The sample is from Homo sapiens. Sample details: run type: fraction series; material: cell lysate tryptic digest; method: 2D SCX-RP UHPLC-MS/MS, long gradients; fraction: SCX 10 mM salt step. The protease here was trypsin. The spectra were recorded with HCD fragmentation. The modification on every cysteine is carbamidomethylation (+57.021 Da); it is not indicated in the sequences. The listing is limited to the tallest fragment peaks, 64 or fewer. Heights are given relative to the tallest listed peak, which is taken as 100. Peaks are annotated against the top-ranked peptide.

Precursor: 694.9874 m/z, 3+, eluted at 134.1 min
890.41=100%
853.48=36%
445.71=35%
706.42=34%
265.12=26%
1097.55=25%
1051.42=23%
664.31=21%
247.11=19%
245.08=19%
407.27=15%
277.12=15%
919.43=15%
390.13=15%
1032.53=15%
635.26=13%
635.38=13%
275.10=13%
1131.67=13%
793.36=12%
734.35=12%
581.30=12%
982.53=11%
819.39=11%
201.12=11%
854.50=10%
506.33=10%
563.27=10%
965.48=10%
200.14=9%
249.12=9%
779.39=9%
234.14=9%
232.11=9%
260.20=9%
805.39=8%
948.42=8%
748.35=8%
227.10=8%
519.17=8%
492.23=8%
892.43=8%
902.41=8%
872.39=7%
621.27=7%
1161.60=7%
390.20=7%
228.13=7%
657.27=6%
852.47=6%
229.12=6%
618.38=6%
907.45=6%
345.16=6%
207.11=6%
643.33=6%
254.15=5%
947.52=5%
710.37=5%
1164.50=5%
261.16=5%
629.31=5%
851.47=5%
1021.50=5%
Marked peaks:
234.14  y2
492.23  y4
563.27  y5
664.31  y6
793.36  y7
890.41  y8
445.71  y8^2
277.12  b2
390.20  b3
621.27  b5
734.35  b6
805.39  b7
919.43  b8
1032.53  b9
872.39  y8-18
902.41  b8-17
249.12  a2
657.27  int PETAEE
Proposed sequence: FELACLANLCPETAEESK as its M+1 isotope (strong, 90%)
Modifications: only the fixed ones | Formula: C88H140N22O32S2 | Explained intensity: 37% | Bond coverage: 13 of 17 | From protein: DNA-directed RNA polymerase II subunit RPB4 (POLR2D, O15514) | Protein's organism: Homo sapiens | Neutral mass: 2081.940 Da (M+1 peak) | Residues the ladder does not order: F1-E2, A4-C5, S17-K18